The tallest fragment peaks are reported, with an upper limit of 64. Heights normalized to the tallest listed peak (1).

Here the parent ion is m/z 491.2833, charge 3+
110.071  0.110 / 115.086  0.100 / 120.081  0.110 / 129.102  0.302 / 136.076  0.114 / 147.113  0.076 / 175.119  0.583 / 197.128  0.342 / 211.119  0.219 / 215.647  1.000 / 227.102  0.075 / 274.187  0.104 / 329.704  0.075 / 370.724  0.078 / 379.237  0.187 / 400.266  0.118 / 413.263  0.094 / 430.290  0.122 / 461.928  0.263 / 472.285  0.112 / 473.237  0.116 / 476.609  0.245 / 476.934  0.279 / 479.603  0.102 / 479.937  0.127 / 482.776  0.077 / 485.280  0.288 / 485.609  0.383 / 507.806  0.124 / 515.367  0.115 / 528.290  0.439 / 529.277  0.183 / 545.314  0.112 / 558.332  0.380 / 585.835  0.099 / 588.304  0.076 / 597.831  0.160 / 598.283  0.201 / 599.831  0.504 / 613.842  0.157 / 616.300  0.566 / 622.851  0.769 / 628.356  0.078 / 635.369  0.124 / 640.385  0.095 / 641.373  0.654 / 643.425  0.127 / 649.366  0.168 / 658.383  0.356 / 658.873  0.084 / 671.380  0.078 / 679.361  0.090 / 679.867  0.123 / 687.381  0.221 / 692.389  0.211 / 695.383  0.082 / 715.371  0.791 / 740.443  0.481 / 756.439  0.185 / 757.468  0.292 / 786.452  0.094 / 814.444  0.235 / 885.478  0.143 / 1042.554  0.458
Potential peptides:
* ARETASVVLDRVR, very strong, 99%
Modifications: none
Molecular formula: C61H110N22O20
Calculated monoisotopic mass: 1470.8267 Da
Precursor mass error: +0.9 ppm
Matched intensity: 68%
Backbone bonds with an ion: 11 of 12
Ions assigned:
110.071  0.110 = ? / 115.086  0.100 = ? / 120.081  0.110 = ? / 129.102  0.302 = ? / 136.076  0.114 = ? / 147.113  0.076 = ? / 175.119  0.583 = y(1) / 197.128  0.342 = ? / 211.119  0.219 = b(2)-NH3 / 215.647  1.000 = y(3)²⁺ / 227.102  0.075 = ? / 274.187  0.104 = y(2) / 329.704  0.075 = y(5)²⁺ / 370.724  0.078 = y(6)-NH3²⁺ / 379.237  0.187 = y(6)²⁺ / 400.266  0.118 = ? / 413.263  0.094 = y(3)-NH3 / 430.290  0.122 = y(3) / 461.928  0.263 = ? / 472.285  0.112 = y(8)²⁺ / 473.237  0.116 = ? / 476.609  0.245 = ? / 476.934  0.279 = ? / 479.603  0.102 = ? / 479.937  0.127 = ? / 482.776  0.077 = ? / 485.280  0.288 = precursor-H2O³⁺ / 485.609  0.383 = precursor-NH3³⁺ / 507.806  0.124 = y(9)²⁺ / 515.367  0.115 = ? / 528.290  0.439 = y(4)-NH3 / 529.277  0.183 = b(5) / 545.314  0.112 = y(4) / 558.332  0.380 = y(10)²⁺ / 585.835  0.099 = ? / 588.304  0.076 = ? / 597.831  0.160 = ? / 598.283  0.201 = ? / 599.831  0.504 = b(11)²⁺ / 613.842  0.157 = y(11)-H2O²⁺ / 616.300  0.566 = b(6) / 622.851  0.769 = y(11)²⁺ / 628.356  0.078 = ? / 635.369  0.124 = ? / 640.385  0.095 = y(5)-H2O / 641.373  0.654 = y(5)-NH3 / 643.425  0.127 = ? / 649.366  0.168 = b(12)²⁺ / 658.383  0.356 = ? / 658.873  0.084 = ? / 671.380  0.078 = ? / 679.361  0.090 = ? / 679.867  0.123 = ? / 687.381  0.221 = a(7) / 692.389  0.211 = y(12)-NH3²⁺ / 695.383  0.082 = ? / 715.371  0.791 = b(7) / 740.443  0.481 = y(6)-NH3 / 756.439  0.185 = ? / 757.468  0.292 = y(6) / 786.452  0.094 = ? / 814.444  0.235 = b(8) / 885.478  0.143 = ? / 1042.554  0.458 = b(10)

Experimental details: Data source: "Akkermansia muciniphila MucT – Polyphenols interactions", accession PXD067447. Sample source (organism): Akkermansia muciniphila ATCC BAA-835. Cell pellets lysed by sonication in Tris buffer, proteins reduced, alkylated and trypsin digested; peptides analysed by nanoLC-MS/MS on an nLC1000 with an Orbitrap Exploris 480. Experimental condition: strain: MucT (ATCC BAA-835); material: cells; medium: basal medium; treatment: vehicle control; time: 21 h. Digestion protease: trypsin. Precursors were fragmented using HCD; instrument: Orbitrap Exploris 480.